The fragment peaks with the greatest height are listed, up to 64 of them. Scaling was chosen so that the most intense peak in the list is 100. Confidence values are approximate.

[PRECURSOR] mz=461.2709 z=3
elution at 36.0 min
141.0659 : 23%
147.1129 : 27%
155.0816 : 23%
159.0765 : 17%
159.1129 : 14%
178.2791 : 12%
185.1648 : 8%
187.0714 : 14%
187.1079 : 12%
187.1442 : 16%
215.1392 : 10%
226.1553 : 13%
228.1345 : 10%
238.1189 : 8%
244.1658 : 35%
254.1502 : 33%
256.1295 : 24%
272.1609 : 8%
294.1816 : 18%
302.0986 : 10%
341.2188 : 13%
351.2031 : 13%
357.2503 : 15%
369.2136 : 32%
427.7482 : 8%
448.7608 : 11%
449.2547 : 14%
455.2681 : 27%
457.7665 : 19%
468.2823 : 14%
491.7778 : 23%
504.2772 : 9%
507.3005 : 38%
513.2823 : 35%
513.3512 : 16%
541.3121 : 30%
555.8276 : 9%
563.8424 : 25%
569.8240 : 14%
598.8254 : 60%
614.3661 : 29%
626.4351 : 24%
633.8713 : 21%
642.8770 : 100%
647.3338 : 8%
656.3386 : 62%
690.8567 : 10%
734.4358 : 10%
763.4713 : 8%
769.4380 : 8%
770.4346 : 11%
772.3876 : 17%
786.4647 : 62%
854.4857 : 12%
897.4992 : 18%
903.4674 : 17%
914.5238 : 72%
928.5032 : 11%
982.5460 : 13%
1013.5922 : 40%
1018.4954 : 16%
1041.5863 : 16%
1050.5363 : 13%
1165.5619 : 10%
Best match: PGTLVQC[+57.0215]LRLPK
Estimated confidence: firm
Close rivals: none
Molecular formula: C61H108N18O16S | Calculated mass: 1380.7911 Da | Intensity explained: 66% | Bond coverage: 11 of 11
Labelled peaks: 141.0659 -> internal-GT-H2O, 147.1129 -> y1, 155.0816 -> b2, 159.0765 -> internal-GT, 187.1442 -> internal-TL-CO, 215.1392 -> internal-TL, 226.1553 -> y2-H2O, 228.1345 -> a3, 238.1189 -> b3-H2O, 244.1658 -> y2, 254.1502 -> internal-GTL-H2O, 256.1295 -> b3, 272.1609 -> internal-GTL, 341.2188 -> a4, 351.2031 -> b4-H2O, 357.2503 -> y3, 369.2136 -> b4, 449.2547 -> y7-NH3++, 455.2681 -> precursor-H2O+++, 457.7665 -> y7++, 468.2823 -> b5, 504.2772 -> b9-H2O++, 507.3005 -> y8++, 513.2823 -> b9++, 513.3512 -> y4, 563.8424 -> y9++, 569.8240 -> b10++, 614.3661 -> y10++, 626.4351 -> y5, 633.8713 -> y11-H2O++, 642.8770 -> y11++, 769.4380 -> y6-NH3, 786.4647 -> y6, 897.4992 -> y7-NH3, 914.5238 -> y7, 1013.5922 -> y8

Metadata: Organisms in this study: Homo sapiens and Mus musculus. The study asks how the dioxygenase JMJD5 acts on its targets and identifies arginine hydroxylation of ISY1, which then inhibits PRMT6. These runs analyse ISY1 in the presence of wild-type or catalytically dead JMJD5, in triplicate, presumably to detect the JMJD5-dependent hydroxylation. Proteins were proteolysed with trypsin. Instrument = Orbitrap Fusion Lumos; fragmentation = HCD.